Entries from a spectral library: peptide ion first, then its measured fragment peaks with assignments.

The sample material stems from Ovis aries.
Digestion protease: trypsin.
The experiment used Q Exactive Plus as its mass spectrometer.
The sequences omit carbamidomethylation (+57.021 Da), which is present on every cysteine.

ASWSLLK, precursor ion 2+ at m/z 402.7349
86.097[1000] imm. L/I
120.081[825]
70.066[324]
175.119[282]
159.091[253] imm. W
131.081[253] a2
147.113[251] y1
129.102[229] y1-H2O
514.299[221]
260.196[219] y2
72.081[205]
84.081[196] imm. K-NH3
460.314[163] y4
136.076[157]
201.123[156]
130.086[134] y1-NH3
60.045[121] imm. S
207.112[120]
159.076[117] b2
110.072[108]
74.061[106]
113.071[95]
84.045[94]
83.061[93]
274.118[86]
267.149[86]
145.097[82]
257.653[79]
100.076[72]
130.065[71]
215.138[68]
417.245[64]
246.123[63]
173.129[61]
369.191[61]
522.291[61]
187.144[58]
288.204[56]
646.390[56] y5
199.180[56]
197.128[54]
102.055[51]
212.103[49]
69.071[49]
256.109[48]
343.141[48]
244.164[47]
330.167[47]
173.092[47]
87.056[41]
101.071[41]
272.172[41]
229.119[39]
407.265[39]
376.185[39]
242.187[39] y2-H2O
88.040[39]
71.611[38]
315.186[37] y5-NH3^2+
178.053[36]
187.086[36]
185.165[36]
371.181[36]
243.132[35]
Estimated confidence: 0.98

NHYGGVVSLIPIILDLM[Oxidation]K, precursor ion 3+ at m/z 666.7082
668.458[1000]
485.332[324]
796.372[302] b8-H2O
368.253[280]
183.149[247]
958.562[246] y8
894.565[240] y8-CH4SO
628.280[222] b6
650.446[196]
211.144[178]
814.387[175] b8
229.154[173]
748.428[160] y6
909.452[152] b9-H2O
467.324[145]
927.473[135] b9
727.350[132] b7
552.336[114] internal PIILD
635.343[113] y5
684.428[113] y6-CH4SO
252.109[103] b2
324.228[91] internal LIP
415.172[87] b3
571.345[80] y5-CH4SO
522.260[71] y4
396.247[68]
342.201[65] internal ILD
407.232[61] y3
386.264[57]
159.091[56]
458.259[54] y4-CH4SO
529.215[53] b5
294.148[53] y2
359.030[52]
257.185[51]
1040.555[50] b10
600.286[50] a6
668.341[49]
797.515[47] y7-CH4SO
343.235[47] y3-CH4SO
697.305[44]
1101.551[43]
398.688[41] b8-H2O^2+
899.465[41]
175.119[41]
201.123[40]
351.228[36]
779.351[35]
861.510[35] y7
1214.640[35]
147.113[33] y1
184.132[33]
173.128[31]
715.315[31]
480.280[30] y8^2+ isotope
506.336[29]
1102.577[28]
479.782[28] y8^2+
185.163[27]
327.936[25]
227.174[24]
350.243[24]
199.180[23]
283.203[23]
Estimated confidence: 0.99

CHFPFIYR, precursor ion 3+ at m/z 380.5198
120.081[1000] imm. F
445.164[635] b3
338.182[591] y2
86.097[521] imm. L/I
298.096[495] b2
451.265[490] y3
175.119[333] y1
410.181[314]
321.155[164] y2-NH3
136.076[155] imm. Y
295.118[105]
281.070[96]
598.334[95] y4
313.129[91]
206.092[84]
158.092[74] y1-NH3
234.145[71]
249.160[58] internal IY-CO
447.164[48]
427.154[46] b3-H2O
110.071[45] imm. H
116.071[41]
609.323[36]
217.133[36] internal FP-CO
689.285[34] b5
253.075[34]
147.113[31]
129.102[31]
84.081[30]
428.139[29]
103.055[29]
235.108[28]
542.216[27] b4
166.061[27]
661.290[26] a5
285.134[26] internal HF
233.164[26] internal FI-CO
494.297[24]
115.087[24]
300.093[23]
400.142[22]
308.150[22]
303.145[22]
217.098[21]
270.102[21] a2
257.615[21]
354.156[20]
277.155[20] internal IY
267.124[20]
112.087[20] imm. R-NH3
434.239[18] y3-NH3
263.102[16]
336.145[16] b5-H2O^2+
245.128[16] internal FP
229.118[16]
207.089[16]
216.134[16]
201.123[16]
279.132[15]
416.229[14]
278.150[14]
261.159[13] internal FI
91.055[13]
130.086[12]
Estimated confidence: 0.99

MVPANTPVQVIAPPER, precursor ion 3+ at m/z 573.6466
948.525[1000]
835.440[912]
498.267[654] y4
171.149[651]
120.081[648]
136.076[597]
175.119[548] y1
569.304[535] y5
734.394[498]
682.388[450] y6
199.144[386]
129.102[354]
203.121[304] a2
183.149[245]
147.113[242]
781.458[232] y7
587.327[223]
384.187[211] y3-NH3
481.238[210] y4-NH3
149.023[170]
187.144[170]
848.421[168]
201.123[155]
708.365[151]
1105.637[151] y10
189.087[150]
199.180[148]
283.141[144] internal PAN
743.411[143]
144.065[141]
535.304[138]
215.139[130]
938.457[130]
130.086[127]
249.160[125]
173.128[124]
401.287[115]
909.511[112] y8
691.340[108]
159.092[105]
807.440[104]
325.186[102] internal PVQ
233.164[102]
917.462[101]
211.143[100]
643.357[97]
158.100[95]
638.280[93]
228.134[92]
185.165[91]
169.134[90]
157.134[89]
199.071[87]
159.076[86]
438.237[84]
187.071[84]
401.214[82] y3
492.284[82]
690.354[81]
169.097[81]
263.140[81]
141.102[80]
758.437[78]
580.309[78] internal PANTPV
Estimated confidence: 0.99

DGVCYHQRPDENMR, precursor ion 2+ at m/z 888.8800
831.366[1000] y13^2+
549.244[705] y4
138.055[654]
1228.514[473] b10
204.086[434]
880.368[402] precursor-NH3^2+
175.119[389] y1
761.324[351] y6
126.055[341]
168.066[247]
1574.687[209]
186.076[205]
420.201[192] y3
129.102[181]
1211.495[170] b10-NH3
1011.389[160]
1091.502[160]
133.043[150] imm. C(cam)
1113.490[148] b9
144.065[143]
1028.454[141] y8-NH3
859.359[136]
900.398[130] y7-NH3
1165.513[129] y9-NH3
822.854[126] y13-NH3^2+
1016.432[125] b8
858.867[113]
732.272[107] b6
1010.381[106]
879.876[100] precursor-H2O^2+
1210.509[97] b10-H2O
745.307[95]
860.337[92] b7
1371.633[92]
306.159[92] y2
871.852[91]
1620.658[82]
491.260[81]
366.138[78]
843.874[78]
531.233[78] y4-H2O
1123.491[76]
704.280[76] a6
872.365[74]
1357.571[73] b11
272.123[70] b3
897.357[68]
1603.649[66]
1125.471[65]
403.176[64] y3-NH3
857.396[64]
1189.573[64]
999.419[64] b8-NH3
985.448[62]
1328.581[61] y10-NH3
1122.512[60]
895.358[60]
432.155[59] b4
1621.701[59]
1488.621[59] y11-NH3
870.401[58]
1472.596[58]
1455.585[57]
736.306[55] b12^2+
Estimated confidence: 0.99